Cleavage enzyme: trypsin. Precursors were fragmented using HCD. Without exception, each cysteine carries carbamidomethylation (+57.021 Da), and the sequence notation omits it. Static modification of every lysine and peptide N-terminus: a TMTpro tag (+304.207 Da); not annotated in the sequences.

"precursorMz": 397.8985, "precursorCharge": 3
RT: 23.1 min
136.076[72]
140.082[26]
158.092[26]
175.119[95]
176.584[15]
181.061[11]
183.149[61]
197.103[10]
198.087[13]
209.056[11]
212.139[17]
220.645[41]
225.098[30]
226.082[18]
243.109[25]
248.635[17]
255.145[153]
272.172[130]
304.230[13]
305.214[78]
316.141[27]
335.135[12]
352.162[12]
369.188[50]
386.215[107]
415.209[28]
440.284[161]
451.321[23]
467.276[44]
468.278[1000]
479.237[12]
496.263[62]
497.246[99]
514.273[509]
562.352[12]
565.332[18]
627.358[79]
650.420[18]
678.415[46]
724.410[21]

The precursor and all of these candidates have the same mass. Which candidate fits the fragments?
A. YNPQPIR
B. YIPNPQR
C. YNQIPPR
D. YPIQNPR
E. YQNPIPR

It's D: YPIQNPR.

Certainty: almost certain, 99%
Assignments:
m/z 175.119: y1
m/z 272.172: y2
m/z 386.215: y3
m/z 514.273: y4
m/z 627.358: y5
m/z 724.410: y6
m/z 468.278: b1
m/z 565.332: b2
m/z 678.415: b3
m/z 158.092: y1-NH3
m/z 255.145: y2-NH3
m/z 369.188: y3-NH3
m/z 496.263: y4-H2O
m/z 497.246: y4-NH3
m/z 440.284: a1
m/z 650.420: a3
m/z 243.109: internal QN
m/z 136.076: imm. Y
m/z 305.214: intact tag